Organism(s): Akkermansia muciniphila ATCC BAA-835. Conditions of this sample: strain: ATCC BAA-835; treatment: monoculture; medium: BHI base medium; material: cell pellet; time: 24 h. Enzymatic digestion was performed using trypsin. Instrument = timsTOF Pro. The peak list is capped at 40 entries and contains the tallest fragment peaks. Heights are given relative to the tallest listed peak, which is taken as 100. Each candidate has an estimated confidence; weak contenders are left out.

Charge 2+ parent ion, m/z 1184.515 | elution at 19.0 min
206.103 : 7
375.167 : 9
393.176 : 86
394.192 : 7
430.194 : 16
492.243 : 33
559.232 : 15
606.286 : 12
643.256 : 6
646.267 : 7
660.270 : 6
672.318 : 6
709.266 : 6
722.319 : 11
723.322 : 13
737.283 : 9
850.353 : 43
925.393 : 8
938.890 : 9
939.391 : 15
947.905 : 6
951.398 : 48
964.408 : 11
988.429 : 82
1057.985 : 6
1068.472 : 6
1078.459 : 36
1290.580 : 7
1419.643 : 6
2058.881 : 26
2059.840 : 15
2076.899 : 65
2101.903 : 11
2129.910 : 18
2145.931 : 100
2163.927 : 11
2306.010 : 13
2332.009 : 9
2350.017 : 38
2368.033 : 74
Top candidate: (pyro)-QGSTADGHINNPELTEDNVTSW (confidence 90%)
Modified residues: cyclisation to pyroglutamate on the N-terminus
Chemical formula: C99H146N28O40
Theoretical neutral mass: 2367.0251 Da
Intensity explained: 71%
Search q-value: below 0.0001
Ions assigned: y3 = 393.176, y4 = 492.243, y5 = 606.286, y8 = 951.398, y11 = 1290.580, b8 = 737.283, b10 = 964.408, b11 = 1078.459, b18++ = 938.890, b19++ = 988.429, b20 = 2076.899, b21 = 2163.927, y3-H2O = 375.167, b20-H2O = 2058.881, b21-H2O = 2145.931, p = 2368.033, internal DNVT = 430.194, b18++ isotope = 939.391